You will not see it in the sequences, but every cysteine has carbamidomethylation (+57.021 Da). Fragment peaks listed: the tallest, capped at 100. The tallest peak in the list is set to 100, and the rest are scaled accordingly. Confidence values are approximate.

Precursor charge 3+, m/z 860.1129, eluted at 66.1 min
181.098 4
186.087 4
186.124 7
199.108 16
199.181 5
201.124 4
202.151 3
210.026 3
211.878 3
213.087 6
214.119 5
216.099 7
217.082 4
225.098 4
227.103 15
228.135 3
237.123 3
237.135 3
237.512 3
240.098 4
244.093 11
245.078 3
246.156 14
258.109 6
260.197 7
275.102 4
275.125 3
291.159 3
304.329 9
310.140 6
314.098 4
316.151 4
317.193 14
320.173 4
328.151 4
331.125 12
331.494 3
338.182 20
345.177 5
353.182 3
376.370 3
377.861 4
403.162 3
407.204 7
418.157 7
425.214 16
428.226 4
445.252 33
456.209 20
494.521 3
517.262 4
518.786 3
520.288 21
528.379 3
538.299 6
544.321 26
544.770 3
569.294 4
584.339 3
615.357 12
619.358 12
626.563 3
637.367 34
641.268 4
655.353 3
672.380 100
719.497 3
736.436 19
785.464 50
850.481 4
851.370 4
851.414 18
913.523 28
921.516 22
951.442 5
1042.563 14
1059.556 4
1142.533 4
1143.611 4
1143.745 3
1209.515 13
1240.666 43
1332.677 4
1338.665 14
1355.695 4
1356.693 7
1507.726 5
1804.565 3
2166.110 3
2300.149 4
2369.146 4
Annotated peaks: 246.156 = y2 +AR; 317.193 = y3 +A; 445.252 = y4 +Q; 544.321 = y5 +V; 615.357 = y6 +A; 672.380 = y7 +G; 785.464 = y8 +L; 913.523 = y9 +Q; 1042.563 = y10 +E; 1143.611 = y11 +T; 1240.666 = y12 +P; 1355.695 = y13 +D; 201.124 = b2 +SL; 338.182 = b3 +H; 425.214 = b4 +S; 538.299 = b5 +I; 637.367 = b6 +V; 736.436 = b7 +V; 850.481 = b8 +N; 921.516 = b9 +A; 1338.665 = b13; 428.226 = y4-NH3; 655.353 = y7-NH3; 320.173 = b3-H2O; 407.204 = b4-H2O; 520.288 = b5-H2O; 619.358 = b6-H2O; 181.098 = internal-PT-H2O; 186.087 = internal-NA; 186.124 = internal-VN-CO; 199.108 = internal-PT; 213.087 = internal-DP; 214.119 = internal-VN; 216.099 = internal-SQ; 225.098 = internal-HS; 228.135 = internal-VQ; 240.098 = internal-EQ-H2O; 244.093 = internal-QD; 258.109 = internal-EQ; 310.140 = internal-PTE-H2O; 328.151 = internal-PTE; 331.125 = internal-SQD; 418.157 = internal-SSQD; 456.209 = internal-PTEQ; 569.294 = internal-PTEQL; 1356.693 = y13 isotope
Best hit: SLHSIVVNASSQDPTEQLGAVQAAR
ID confidence: 99%
Runners-up: nothing close
Mods: none
Molecular formula: C108H180N34O39
Precursor error: +0.8 ppm
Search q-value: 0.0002

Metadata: The enzyme used for digestion was trypsin. Note that the instrument was Q Exactive.